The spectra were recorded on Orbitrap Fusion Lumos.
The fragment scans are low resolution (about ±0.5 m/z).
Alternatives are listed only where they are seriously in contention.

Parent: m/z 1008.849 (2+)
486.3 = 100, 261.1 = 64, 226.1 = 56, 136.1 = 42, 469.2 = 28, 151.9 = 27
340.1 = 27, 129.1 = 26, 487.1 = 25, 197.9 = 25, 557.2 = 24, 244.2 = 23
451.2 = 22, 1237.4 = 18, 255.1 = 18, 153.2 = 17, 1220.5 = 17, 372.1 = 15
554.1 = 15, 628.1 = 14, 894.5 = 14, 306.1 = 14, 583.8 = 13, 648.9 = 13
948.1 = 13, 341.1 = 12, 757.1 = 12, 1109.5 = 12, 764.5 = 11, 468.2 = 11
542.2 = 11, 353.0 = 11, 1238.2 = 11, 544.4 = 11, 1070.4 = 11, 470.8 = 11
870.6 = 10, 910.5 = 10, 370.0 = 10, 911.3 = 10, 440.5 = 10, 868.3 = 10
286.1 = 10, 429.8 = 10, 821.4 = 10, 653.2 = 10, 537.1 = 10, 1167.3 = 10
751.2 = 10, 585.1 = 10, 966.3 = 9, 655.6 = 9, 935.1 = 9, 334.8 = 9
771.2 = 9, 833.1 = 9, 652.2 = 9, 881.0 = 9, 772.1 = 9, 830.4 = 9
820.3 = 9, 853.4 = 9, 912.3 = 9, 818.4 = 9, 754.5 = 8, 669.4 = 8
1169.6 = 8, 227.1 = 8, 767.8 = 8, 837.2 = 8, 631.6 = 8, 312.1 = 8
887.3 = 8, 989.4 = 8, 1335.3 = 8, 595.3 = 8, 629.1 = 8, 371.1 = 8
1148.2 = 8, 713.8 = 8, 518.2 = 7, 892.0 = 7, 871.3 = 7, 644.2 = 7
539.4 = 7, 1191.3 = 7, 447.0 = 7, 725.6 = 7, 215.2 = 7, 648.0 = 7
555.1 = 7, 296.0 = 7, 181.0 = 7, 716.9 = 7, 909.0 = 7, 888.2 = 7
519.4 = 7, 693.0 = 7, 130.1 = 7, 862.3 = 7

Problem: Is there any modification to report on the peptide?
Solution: Yes. Present: phosphorylation on S1, phosphorylation on S5 and phosphorylation on S8.

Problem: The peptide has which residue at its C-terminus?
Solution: Lysine (K).

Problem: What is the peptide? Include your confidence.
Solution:
1. S[Phospho]KGDS[Phospho]DVS[Phospho]DEEAAPQNK: 99%

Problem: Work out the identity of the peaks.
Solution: 129.1 is y1-H2O, 197.9 is b2-H3PO4, 255.1 is b3-H3PO4, 261.1 is y2, 296.0 is b2, 353.0 is b3, 370.0 is b4-H3PO4, 372.1 is y3-NH3, 468.2 is b4 or y4-H2O, 469.2 is y4-NH3, 486.3 is y4, 487.1 is y4 13C, 537.1 is b5-H3PO4, 557.2 is y5, 628.1 is y6, 629.1 is y6 13C, 652.2 is b6-H3PO4, 751.2 is b7-H3PO4, 757.1 is y7, 868.3 is y8-H2O, 1070.4 is y10-H3PO4, 1169.6 is y11-H3PO4

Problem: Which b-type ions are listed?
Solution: b2 and b3.

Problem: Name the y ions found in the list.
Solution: y2, y4, y5, y6 and y7.

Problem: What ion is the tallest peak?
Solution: m/z 486.3 is assigned as y4, that is, the last 4 residues (PQNK), charge 1+.